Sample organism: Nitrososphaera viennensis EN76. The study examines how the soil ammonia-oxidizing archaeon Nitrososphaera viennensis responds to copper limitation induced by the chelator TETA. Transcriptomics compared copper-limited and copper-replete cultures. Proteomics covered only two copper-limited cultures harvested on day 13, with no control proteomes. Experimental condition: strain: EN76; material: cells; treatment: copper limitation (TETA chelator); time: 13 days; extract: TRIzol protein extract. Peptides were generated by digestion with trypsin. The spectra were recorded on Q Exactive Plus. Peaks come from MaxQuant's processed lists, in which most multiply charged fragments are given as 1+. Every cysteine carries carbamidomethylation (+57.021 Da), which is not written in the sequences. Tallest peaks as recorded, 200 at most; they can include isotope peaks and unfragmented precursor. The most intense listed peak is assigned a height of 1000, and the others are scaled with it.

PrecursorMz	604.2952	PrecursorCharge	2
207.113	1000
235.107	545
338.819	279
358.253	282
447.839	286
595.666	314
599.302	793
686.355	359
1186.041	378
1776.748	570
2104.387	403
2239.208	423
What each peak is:
599.302: y(5)+
235.107: b(2)+
207.113: a(2)+
Best candidate: AYSLSSPPEEK
Assignment confidence: possible, 60%
Close rivals: none in contention
Observed mass: 1206.576 Da